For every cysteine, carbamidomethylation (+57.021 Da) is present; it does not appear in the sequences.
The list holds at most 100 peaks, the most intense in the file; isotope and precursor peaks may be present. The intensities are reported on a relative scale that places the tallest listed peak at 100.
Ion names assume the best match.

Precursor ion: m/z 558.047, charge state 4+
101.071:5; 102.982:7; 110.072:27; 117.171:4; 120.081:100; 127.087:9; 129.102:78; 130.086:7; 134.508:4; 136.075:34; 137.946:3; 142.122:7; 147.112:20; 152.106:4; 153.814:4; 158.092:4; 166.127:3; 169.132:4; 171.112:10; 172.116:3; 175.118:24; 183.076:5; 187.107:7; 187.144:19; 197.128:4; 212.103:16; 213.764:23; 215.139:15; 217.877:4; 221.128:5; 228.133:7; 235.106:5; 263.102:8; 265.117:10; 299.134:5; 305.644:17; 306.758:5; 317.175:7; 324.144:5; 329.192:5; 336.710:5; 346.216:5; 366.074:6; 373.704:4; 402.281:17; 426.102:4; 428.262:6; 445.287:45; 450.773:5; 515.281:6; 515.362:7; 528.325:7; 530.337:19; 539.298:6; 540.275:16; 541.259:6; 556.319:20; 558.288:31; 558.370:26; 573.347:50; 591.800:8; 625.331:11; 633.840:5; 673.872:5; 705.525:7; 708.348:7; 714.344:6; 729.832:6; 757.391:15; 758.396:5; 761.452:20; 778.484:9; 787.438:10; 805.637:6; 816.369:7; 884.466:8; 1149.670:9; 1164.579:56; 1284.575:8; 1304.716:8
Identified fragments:
y1 175.118
y2 346.216
y3 445.287
y4 573.347
y5^2+ 336.710
y6 787.438
b7 884.466
b10^2+ 591.800
y1-NH3 158.092
y2-NH3 329.192
y3-NH3 428.262
y4-NH3 556.319
b10-H2O 1164.579
a2 265.117
int. NP 212.103
int. IN 228.133
int. FD-CO 235.106
int. FD 263.102
int. PNS 299.134
immonium Q 101.071
immonium H 110.072
immonium F 120.081
immonium Y 136.075
Peptide call: EYKVHINPNSLFDVQVK(+43.01)R
P(correct): 0.40
Observed mass: 2228.159 Da

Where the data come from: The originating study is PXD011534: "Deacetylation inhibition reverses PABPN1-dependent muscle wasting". The sample was sourced from Mus musculus. Experimental condition: genotype: PABPN1 knockdown (shRNA); extract: acetyl-lysine peptide enrichment. The sample was digested using trypsin. Spectra from Q Exactive.